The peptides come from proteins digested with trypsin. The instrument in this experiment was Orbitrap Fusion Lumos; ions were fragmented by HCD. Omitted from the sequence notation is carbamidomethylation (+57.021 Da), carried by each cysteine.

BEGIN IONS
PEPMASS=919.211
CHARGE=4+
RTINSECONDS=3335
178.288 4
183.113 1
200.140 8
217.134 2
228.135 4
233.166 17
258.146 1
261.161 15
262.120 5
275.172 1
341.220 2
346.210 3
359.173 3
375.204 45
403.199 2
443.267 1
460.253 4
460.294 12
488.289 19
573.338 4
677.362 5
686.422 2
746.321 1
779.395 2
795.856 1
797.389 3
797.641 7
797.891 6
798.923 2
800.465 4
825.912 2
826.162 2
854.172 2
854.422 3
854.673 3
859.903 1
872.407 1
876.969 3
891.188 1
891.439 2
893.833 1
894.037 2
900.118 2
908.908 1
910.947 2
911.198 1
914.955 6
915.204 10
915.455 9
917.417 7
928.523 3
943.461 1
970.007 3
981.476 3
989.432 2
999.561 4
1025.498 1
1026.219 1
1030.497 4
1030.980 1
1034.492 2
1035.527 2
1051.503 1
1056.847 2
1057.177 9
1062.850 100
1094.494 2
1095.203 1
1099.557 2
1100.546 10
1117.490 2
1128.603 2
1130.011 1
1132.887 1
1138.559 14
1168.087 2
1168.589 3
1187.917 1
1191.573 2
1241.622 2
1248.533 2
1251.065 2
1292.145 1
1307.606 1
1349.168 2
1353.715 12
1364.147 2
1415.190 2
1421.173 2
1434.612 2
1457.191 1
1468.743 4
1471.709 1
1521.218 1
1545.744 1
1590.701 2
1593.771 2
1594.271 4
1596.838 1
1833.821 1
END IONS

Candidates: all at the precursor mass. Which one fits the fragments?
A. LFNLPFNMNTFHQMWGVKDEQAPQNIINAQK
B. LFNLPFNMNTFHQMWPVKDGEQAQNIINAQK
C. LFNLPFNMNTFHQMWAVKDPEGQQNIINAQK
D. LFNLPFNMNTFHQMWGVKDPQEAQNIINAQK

Answer: D
Per candidate, the matched b and y ions number 32 for A, 28 for B, 28 for C and 34 for D.

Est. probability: 0.99
Peak annotations:
m/z 200.14: internal NL-CO
m/z 228.14: internal NL
m/z 233.17: a2
m/z 258.15: y2-NH3
m/z 261.16: b2
m/z 262.12: internal FN
m/z 275.17: y2
m/z 341.22: internal NII
m/z 346.21: y3
m/z 359.17: internal PFN
m/z 375.20: b3
m/z 460.25: y4
m/z 460.29: a4
m/z 488.29: b4
m/z 573.34: y5
m/z 677.36: y12++
m/z 686.42: y6
m/z 798.92: y14++
m/z 800.47: y7
m/z 854.17: y29++++
m/z 854.42: y29++++ isotope
m/z 854.67: y29++++ 2nd isotope
m/z 859.90: b14-NH3++
m/z 876.97: y16++
m/z 914.96: prec-NH3++++
m/z 915.20: prec-NH3++++ isotope
m/z 915.46: prec-NH3++++ 2nd isotope
m/z 928.52: y8
m/z 943.46: y24+++
m/z 970.01: y17++
m/z 981.48: y25+++
m/z 999.56: y9
m/z 1030.50: y26+++
m/z 1030.98: b17-NH3++
m/z 1034.49: b26+++
m/z 1035.53: y18++
m/z 1062.85: y27+++
m/z 1099.56: y19++
m/z 1100.55: y28+++
m/z 1128.60: y10
m/z 1138.56: y29+++
m/z 1168.09: y20++
m/z 1168.59: y20++ isotope
m/z 1241.62: y21++
m/z 1292.15: y22++
m/z 1349.17: y23++
m/z 1353.72: y12
m/z 1468.74: y13
m/z 1471.71: y25++
m/z 1593.77: y27++
m/z 1594.27: y27++ isotope
m/z 1596.84: y14